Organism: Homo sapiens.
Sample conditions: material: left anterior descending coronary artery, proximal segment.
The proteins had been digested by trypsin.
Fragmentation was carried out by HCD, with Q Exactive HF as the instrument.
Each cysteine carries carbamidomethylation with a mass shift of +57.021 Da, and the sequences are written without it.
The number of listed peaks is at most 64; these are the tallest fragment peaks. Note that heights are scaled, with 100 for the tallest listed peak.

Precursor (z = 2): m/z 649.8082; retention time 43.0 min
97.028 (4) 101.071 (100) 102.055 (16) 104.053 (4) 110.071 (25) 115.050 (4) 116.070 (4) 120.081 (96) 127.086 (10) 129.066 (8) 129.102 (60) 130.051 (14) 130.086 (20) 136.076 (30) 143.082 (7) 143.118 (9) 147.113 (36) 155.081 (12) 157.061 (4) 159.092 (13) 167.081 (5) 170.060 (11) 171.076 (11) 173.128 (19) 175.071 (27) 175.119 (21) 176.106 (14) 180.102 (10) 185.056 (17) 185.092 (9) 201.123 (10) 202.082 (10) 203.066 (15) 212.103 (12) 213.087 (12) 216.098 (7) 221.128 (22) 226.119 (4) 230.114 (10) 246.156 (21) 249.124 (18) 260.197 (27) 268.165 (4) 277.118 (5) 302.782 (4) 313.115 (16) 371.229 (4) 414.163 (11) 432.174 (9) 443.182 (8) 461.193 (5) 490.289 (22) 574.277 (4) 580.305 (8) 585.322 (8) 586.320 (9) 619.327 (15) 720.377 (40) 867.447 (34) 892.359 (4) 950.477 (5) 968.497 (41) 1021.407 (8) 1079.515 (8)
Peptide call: DSQTFTETELK
Probability: 99%
Error: -1.5 ppm
Backbone bonds with an ion: 8 of 10
Protein: Versican core protein (VCAN, P13611)
Protein positions: 2141-2151
Protein's organism: Homo sapiens
Peptide ends: one end was not made by the enzyme
Stretches of unproven order: D1-S2, T8-E9
Peak assignments: immonium Q at 101.071, immonium E at 102.055, immonium F at 120.081, y1-H2O at 129.102, y1-NH3 at 130.086, y1 at 147.113, a2 at 175.071, b2-H2O at 185.056, b2 at 203.066, internal QT-H2O at 212.103, internal SQ at 216.098, internal TF-CO at 221.128, internal QT at 230.114, internal TF at 249.124, y2 at 260.197, b3-H2O at 313.115, y3-H2O at 371.229, b4-H2O at 414.163, b4 at 432.174, y4 at 490.289, y5 at 619.327, y6 at 720.377, y7 at 867.447, y8-H2O at 950.477, y8 at 968.497, b9-H2O at 1021.407